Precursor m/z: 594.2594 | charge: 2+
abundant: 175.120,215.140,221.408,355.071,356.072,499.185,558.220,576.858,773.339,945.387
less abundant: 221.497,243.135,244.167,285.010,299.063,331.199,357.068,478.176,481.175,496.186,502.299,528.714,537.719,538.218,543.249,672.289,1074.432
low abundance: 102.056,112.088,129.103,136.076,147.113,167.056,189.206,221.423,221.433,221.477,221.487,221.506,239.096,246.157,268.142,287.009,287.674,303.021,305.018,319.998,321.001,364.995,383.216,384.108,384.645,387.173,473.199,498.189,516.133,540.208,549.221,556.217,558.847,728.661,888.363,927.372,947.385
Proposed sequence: LEGDTEC[+57.0215]HAR
Conf.: high
PTMs: carbamidomethylation on C7 | Calculated mass: 1186.5037 Da | Error: +0.5 ppm | Bonds covered: 9 of 9 | Protein match: La-related protein 7 (LARP7, Q4G0J3) | Species: Homo sapiens | Residues the ladder does not order: none
Peak identities:
| m/z | ion |
|---|---|
| 102.06 | imm. E |
| 112.09 | imm. R-NH3 |
| 175.12 | y1 |
| 215.14 | a2 |
| 243.14 | b2 |
| 246.16 | y2 |
| 383.22 | y3 |
| 387.17 | y6 2+ |
| 473.20 | y8 2+ |
| 528.71 | y9-H2O 2+ |
| 537.72 | y9 2+ |
| 538.22 | y9 2+ 13C |
| 543.25 | y4 |
| 672.29 | y5 |
| 773.34 | y6 |
| 888.36 | y7 |
| 927.37 | y8-H2O |
| 945.39 | y8 |
| 1074.43 | y9 |

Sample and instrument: Material from Homo sapiens was analysed. Experimental condition: material: kidney tissue; method: LC-MS/MS, Q Exactive HF. Tandem mass spectra were obtained by HCD.